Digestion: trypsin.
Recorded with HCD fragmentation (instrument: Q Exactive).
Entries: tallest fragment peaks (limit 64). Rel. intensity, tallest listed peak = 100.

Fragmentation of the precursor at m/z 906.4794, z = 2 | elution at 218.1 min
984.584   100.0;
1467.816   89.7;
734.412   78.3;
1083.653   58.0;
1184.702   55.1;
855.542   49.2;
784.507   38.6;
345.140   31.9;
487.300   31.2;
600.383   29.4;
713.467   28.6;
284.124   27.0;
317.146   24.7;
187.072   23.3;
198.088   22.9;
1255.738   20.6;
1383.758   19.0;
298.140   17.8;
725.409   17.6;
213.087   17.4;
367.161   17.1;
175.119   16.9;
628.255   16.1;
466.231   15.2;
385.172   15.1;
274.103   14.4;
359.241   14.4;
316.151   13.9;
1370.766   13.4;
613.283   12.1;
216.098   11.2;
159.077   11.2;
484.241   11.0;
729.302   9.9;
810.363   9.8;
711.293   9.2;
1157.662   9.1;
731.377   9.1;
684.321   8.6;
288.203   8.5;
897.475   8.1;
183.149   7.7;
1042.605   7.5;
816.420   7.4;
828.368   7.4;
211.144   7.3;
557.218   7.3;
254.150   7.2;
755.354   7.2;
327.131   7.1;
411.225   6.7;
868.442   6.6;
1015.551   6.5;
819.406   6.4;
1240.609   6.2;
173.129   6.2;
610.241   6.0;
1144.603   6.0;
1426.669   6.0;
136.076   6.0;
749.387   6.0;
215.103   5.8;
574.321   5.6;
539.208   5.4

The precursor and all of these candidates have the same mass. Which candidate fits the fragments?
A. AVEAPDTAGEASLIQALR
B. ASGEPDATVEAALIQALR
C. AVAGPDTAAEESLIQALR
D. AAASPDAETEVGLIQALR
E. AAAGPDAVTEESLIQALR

B

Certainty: 0.99
Peak labels:
175.119  y1 +R
288.203  y2 +L
359.241  y3 +A
487.300  y4 +Q
600.383  y5 +I
713.467  y6 +L
784.507  y7 +A
855.542  y8 +A
984.584  y9 +E
1083.653  y10 +V
1184.702  y11 +T
1255.738  y12 +A
1370.766  y13 +D
1467.816  y14 +P
734.412  y14 2+
159.077  b2 +AS
216.098  b3 +G
345.140  b4 +E
557.218  b6 +PD
628.255  b7 +A
729.302  b8 +T
828.368  b9 +V
725.409  y14-H2O 2+
198.088  b3-H2O
327.131  b4-H2O
539.208  b6-H2O
711.293  b8-H2O
810.363  b9-H2O
317.146  a4
897.475  precursor-H2O 2+
187.072  internal-GE
213.087  internal-PD
274.103  internal-SGE
284.124  internal-GEP
385.172  internal-PDAT
484.241  internal-PDATV
613.283  internal-PDATVE